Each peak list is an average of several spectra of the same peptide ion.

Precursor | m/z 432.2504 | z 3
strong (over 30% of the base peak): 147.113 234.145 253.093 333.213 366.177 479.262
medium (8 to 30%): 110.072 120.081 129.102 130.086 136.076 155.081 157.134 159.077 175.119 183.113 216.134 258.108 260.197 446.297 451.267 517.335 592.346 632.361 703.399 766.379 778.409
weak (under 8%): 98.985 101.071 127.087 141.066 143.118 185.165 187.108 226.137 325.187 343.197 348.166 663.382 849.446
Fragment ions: 110.07 -> immonium H; 129.10 -> y1-H2O; 130.09 -> y1-NH3; 147.11 -> y1; 187.11 -> internal VS; 216.13 -> y2-H2O; 234.15 -> y2; 253.09 -> b2; 258.11 -> internal ADA; 333.21 -> y3; 343.20 -> y7-H2O^2+; 348.17 -> b3-H2O; 366.18 -> b3; 446.30 -> y4; 451.27 -> a4; 479.26 -> b4; 517.34 -> y5; 592.35 -> b5; 632.36 -> y6; 663.38 -> b6; 703.40 -> y7; 778.41 -> b7; 849.45 -> b8
Possible sequences: {"DHLIIADAIVSK": "99%"}
Molecular formula: C58H99N15O18
Theoretical neutral mass: 1293.7293 Da
Bonds covered: 10 of 11
Species: Escherichia coli
Residues the ladder does not order: D1-H2

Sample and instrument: Sample source (organism): Escherichia coli. Precursor fragmentation: HCD.